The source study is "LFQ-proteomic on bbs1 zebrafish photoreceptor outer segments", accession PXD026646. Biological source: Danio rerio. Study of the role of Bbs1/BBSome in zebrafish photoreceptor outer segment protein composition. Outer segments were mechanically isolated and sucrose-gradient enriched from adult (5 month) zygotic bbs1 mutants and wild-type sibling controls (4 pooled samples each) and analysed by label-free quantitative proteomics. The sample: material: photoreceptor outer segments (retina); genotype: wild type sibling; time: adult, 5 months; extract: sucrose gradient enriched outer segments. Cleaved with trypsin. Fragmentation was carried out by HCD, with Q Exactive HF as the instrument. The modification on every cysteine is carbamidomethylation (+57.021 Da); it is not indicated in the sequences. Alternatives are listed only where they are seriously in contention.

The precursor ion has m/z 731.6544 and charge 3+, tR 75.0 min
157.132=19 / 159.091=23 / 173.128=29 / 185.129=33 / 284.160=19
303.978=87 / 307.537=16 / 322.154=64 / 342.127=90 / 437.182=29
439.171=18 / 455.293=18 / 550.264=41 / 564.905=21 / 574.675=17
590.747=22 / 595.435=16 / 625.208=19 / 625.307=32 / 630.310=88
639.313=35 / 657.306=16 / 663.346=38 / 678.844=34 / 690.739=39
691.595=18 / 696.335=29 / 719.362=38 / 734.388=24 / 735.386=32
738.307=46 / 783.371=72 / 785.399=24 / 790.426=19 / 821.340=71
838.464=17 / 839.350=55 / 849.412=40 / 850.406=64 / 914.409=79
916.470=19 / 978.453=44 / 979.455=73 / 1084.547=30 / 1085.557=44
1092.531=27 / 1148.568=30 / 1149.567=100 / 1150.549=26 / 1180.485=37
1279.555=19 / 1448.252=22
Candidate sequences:
* DAHGDEITPEDVMSAAM[+15.9949]YPK (90%)
Modifications: oxidation on M17
Error: +0.5 ppm
Protein: Pyruvate carboxylase (pcxa, A0A0R4IFJ4)
Location: 998-1017
Precursor neutral mass: 2191.941 Da
Order taken from the database: D1-I7, P9-D11, A16-K20
What each peak is:
y5	625.31
y6	696.34
y7	783.37
y8	914.41
b7	738.31
b8	839.35
b11	1180.49
b11²⁺	590.75
b12	1279.56
b8-H2O	821.34
Probable second peptide in the scan: LAQGLEDALLDM[+15.9949]R, 2+, precursor 730.88. Ions: b2 185.13, y2 322.15, y3 437.18, y4 550.26, y6 734.39, y7 849.41, y8 978.45, y10 1148.57